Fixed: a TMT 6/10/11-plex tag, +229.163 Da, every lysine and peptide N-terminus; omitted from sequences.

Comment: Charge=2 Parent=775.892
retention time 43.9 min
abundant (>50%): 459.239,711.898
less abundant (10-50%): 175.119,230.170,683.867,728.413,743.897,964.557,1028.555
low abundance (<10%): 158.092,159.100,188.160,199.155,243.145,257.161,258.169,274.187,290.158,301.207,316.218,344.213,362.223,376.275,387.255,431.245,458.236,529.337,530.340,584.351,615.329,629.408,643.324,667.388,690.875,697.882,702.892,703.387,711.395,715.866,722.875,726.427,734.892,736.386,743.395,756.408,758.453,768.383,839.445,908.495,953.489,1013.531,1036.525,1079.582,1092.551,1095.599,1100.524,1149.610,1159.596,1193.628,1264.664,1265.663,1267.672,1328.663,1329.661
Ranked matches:
#1 NDPSIM(ox)GGM(ox)IVR [99%]
Modifications: oxidation on M6 and oxidation on M9
Theoretical neutral mass: 1549.7795 Da
Share of listed intensity explained: 41%
Source protein: ATP synthase peripheral stalk subunit OSCP, mitochondrial (ATP5PO, A0A9L0SXV8)
Residues: 191-202
Precursor neutral mass: 1549.769 Da
Order not shown by the fragments: P3-S4, M6-I10
Peak labels: 175.119 (y1); 274.187 (y2); 1092.551 (y10); 344.213 (b1); 459.239 (b2); 643.324 (b4); 756.408 (b5); 158.092 (y1-17); 257.161 (y2-17); 584.351 (y6-64); 1028.555 (y10-64); 839.445 (b6-64); 953.489 (b8-64); 1100.524 (b9-64); 316.218 (a1); 431.245 (a2); 615.329 (a4); 728.413 (a5); 743.897 (prec-64^2+); 230.170 (cleaved tag)

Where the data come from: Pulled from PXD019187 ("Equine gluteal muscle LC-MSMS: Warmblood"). The origin of the sample is Equus caballus. Conditions of this sample: strain: Warmblood; material: gluteus medius muscle; mixed groups: myofibrillar myopathy and control horses in one TMT10 set; extract: RIPA buffer protein extract, tryptic peptides. Protease used: trypsin. Note that the instrument was Q Exactive HF.